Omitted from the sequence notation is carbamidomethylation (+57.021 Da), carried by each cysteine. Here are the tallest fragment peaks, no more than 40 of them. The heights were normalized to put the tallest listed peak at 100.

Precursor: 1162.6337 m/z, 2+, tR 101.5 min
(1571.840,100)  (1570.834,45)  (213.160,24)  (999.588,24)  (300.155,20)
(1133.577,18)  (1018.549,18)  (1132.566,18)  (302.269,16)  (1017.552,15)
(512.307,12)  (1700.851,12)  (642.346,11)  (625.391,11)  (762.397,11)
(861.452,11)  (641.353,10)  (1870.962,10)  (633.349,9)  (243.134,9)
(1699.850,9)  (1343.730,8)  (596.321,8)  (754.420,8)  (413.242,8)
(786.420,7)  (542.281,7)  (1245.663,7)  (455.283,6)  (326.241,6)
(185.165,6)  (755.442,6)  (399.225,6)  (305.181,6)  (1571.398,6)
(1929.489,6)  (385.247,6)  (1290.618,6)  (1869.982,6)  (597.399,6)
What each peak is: 305.181 y3 +SAK, 633.349 y7, 762.397 y8 +E, 861.452 y9 +V, 1017.552 y11 +GV, 1132.566 y12 +D, 1245.663 y13 +I, 1570.834 y16 +PDL, 1699.850 y17 +E, 1869.982 y19 +GL, 213.160 b2 +LV, 326.241 b3 +L, 455.283 b4 +E, 512.307 b5 +G, 625.391 b6 +L, 754.420 b7 +E, 185.165 a2, 300.155 internal-LEG, 399.225 internal-VLEG, 1018.549 y11+i, 1133.577 y12+i, 1700.851 y17+i
Peptide: LVLEGLEPDLIDGVVEAGSLSAK
Conf.: firm, 99%
Mods: none | Chemical formula: C103H174N24O36 | Theoretical neutral mass: 2323.2523 Da | Precursor mass error: +0.3 ppm | Matched intensity: 53% | Cleavages seen: 13 of 22 | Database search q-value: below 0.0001 | From protein: Uncharacterized protein (Esi_0014_0108, D8LEX1) | Protein positions: 33-55 | Species: Ectocarpus siliculosus | Observed mass: 2323.253 Da | Stretches of unproven order: L1-V2, P8-L10, G13-V14, A17-L20, S21-K23

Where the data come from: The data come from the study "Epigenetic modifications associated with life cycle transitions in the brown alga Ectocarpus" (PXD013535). The specimen is from Ectocarpus siliculosus. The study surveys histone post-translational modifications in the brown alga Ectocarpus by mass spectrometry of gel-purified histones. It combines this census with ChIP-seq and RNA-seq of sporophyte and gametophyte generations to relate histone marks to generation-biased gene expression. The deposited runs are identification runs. Recorded for this sample: strain: Ec32; material: histones from isolated nuclei; extract: acid-extracted histones, SDS-PAGE gel band, protease digest. Cleavage enzyme: trypsin. Spectra were acquired by HCD fragmentation; the instrument was Q Exactive HF-X.